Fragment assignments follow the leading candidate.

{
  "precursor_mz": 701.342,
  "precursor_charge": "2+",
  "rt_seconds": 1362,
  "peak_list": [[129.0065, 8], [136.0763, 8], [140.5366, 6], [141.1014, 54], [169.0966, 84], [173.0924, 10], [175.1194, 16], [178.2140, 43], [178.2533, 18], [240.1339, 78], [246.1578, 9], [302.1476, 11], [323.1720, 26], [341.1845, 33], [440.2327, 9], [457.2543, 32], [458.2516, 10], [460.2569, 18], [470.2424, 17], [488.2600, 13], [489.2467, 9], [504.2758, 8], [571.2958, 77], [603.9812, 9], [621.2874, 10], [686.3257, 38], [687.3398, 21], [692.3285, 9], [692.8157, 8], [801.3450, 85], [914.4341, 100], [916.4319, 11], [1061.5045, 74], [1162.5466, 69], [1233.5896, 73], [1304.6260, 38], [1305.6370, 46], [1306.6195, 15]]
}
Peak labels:
y1 +R: 175.1194
y2 +A: 246.1578
y4 +PN: 457.2543
y5 +N: 571.2958
y6 +D: 686.3257
y7 +D: 801.3450
y8 +I: 914.4341
y9 +F: 1061.5045
y10 +T: 1162.5466
y11 +A: 1233.5896
y12 +A: 1304.6260
b2 +PA: 169.0966
b3 +A: 240.1339
b4 +T: 341.1845
b5 +F: 488.2600
y4-NH3: 440.2327
b4-H2O: 323.1720
b5-H2O: 470.2424
a2: 141.1014
a5: 460.2569
parent-H2O^2: 692.3285
parent-NH3^2: 692.8157
int AT: 173.0924
y12 M+1: 1305.6370
Interpretation: PAATFIDDNPNAR 99%
Modified residues: none | Elemental formula: C60H92N18O21 | Monoisotopic mass: 1400.6684 Da | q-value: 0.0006 | Residues whose order the peaks leave open: P10-N11

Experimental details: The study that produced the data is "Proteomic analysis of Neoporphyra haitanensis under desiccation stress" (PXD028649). Sample source (organism): Pyropia haitanensis. Experimental condition: material: thalli; treatment: desiccation to 5% relative water content. Digestion protease: trypsin. The mass spectrometer used was Orbitrap Fusion Lumos, with HCD as the fragmentation method.